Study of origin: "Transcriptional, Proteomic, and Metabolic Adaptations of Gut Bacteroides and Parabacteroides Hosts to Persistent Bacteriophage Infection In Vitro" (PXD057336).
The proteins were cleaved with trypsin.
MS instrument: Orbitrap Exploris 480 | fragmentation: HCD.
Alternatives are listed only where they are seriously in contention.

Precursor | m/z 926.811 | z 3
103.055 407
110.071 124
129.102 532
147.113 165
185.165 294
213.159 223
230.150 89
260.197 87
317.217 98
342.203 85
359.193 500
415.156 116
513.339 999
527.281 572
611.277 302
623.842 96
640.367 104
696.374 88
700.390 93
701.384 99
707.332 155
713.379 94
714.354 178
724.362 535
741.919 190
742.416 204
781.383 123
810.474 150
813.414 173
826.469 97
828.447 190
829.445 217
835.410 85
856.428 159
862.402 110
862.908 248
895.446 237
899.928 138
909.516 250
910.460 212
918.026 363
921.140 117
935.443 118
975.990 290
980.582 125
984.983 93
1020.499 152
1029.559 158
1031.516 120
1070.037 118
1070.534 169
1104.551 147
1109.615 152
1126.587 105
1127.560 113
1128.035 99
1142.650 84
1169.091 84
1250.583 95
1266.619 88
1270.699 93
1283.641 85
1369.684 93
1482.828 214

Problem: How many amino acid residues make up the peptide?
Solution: It contains 25 residues.

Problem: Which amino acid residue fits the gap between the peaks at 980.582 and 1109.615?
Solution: The gap equals 129.033 and corresponds to glutamate (E), which has a residue mass of 129.043.

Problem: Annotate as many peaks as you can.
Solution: y1 +K at 147.113, y3 +PD at 359.193, y5 +PA at 527.281, y6 +I at 640.367, y8 +AV at 810.474, y10 +AV at 980.582, y11 +E at 1109.615, y12^2 +H at 623.842, y15^2 +TDY at 813.414, y18^2 +PLD at 975.990, y20^2 +EQ at 1104.551, y23^2 +ETK at 1283.641, b2 +VI at 213.159, b3 +E at 342.203, b6 +TKE at 700.390, b7 +Q at 828.447, b12 at 1369.684, b14^2 +YH at 835.410, b15^2 +E at 899.928, b16^2 +A at 935.443, b17^2 +V at 984.983, b18^2 +A at 1020.499, b19^2 +V at 1070.037, b20^2 +I at 1126.587, y1-18 at 129.102, y13-18^2 at 696.374, y16-17^2 at 862.402, y19-17^2 at 1031.516, a2 at 185.165, prec-17^3 at 921.140, int(TK) at 230.150, immonium H at 110.071, b19^2 M+1 at 1070.534

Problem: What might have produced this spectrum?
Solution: VIETKEQPLDTDYHEAVAVIPAPDK
Estimated confidence: secure
Runners-up: none in contention

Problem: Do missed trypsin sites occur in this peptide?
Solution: The sequence shows 1: after K5.